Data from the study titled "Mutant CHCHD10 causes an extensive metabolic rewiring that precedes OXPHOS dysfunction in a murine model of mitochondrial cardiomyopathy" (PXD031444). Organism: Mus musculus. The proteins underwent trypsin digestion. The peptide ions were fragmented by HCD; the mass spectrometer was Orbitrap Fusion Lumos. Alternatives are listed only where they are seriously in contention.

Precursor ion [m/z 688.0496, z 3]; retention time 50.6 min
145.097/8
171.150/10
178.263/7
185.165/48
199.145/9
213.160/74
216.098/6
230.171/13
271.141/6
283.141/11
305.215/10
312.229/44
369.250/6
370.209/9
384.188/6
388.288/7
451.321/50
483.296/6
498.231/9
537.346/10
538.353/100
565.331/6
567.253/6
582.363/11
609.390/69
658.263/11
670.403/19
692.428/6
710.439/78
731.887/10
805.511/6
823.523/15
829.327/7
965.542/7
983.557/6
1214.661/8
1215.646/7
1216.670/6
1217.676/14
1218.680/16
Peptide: VIVVGNPANTNC[+57.0215]LTASK[+304.2071] - confident
Modified residues: carbamidomethylation on C12 and a TMTpro tag on K17
Error: +2.7 ppm
Explained intensity: 82%
Bonds covered: 10 of 16
Source protein: Malate dehydrogenase, cytoplasmic (Mdh1, P14152)
Precursor neutral mass: 2061.127 Da
Order taken from the database: V1-I2, V4-N6, P7-T10
Peak identities: y1 451.321; y2 538.353; y3 609.390; y4 710.439; y5 823.523; y6 983.557; b2 213.160; b3 312.229; b6 582.363; b10 965.542; y4-H2O 692.428; y5-H2O 805.511; y11-H2O++ 731.887; b6-NH3 565.331; a2 185.165; int. VV-CO 171.150; int. VV 199.145; int. NT 216.098; int. VGN 271.141; int. NPA 283.141; int. IVVG 369.250; int. VVGN 370.209; int. PANT 384.188; int. PANTN 498.231; int. PANTNC[+57.0215] 658.263; tag ion 305.215